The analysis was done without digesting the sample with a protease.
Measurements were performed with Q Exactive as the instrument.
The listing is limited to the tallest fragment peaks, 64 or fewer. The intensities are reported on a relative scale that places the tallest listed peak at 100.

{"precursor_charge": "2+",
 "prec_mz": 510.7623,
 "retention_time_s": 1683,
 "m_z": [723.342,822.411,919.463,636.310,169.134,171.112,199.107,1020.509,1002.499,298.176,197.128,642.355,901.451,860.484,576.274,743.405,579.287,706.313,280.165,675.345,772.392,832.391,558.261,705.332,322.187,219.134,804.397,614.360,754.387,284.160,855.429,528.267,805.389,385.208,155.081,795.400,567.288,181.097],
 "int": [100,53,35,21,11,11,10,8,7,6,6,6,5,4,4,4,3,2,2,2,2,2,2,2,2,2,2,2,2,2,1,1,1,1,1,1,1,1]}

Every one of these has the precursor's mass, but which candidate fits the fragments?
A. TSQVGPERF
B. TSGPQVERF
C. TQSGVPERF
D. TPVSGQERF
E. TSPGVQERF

It is D, TPVSGQERF.

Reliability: 99%
Peak labels: 723.342 [y6+] | 822.411 [y7+] | 919.463 [y8+] | 636.310 [y5+] | 169.134 [internal PV-CO] | 171.112 [a2+] | 199.107 [b2+] | 1020.509 [precursor+] | 298.176 [b3+] | 197.128 [internal PV] | 901.451 [y8-H2O+] | 579.287 [y4+] | 706.313 [y6-NH3+] | 280.165 [b3-H2O+] | 705.332 [y6-H2O+] | 322.187 [y2+] | 804.397 [y7-H2O+] | 284.160 [internal PVS] | 855.429 [b8+] | 805.389 [y7-NH3+] | 385.208 [b4+] | 181.097 [b2-H2O+]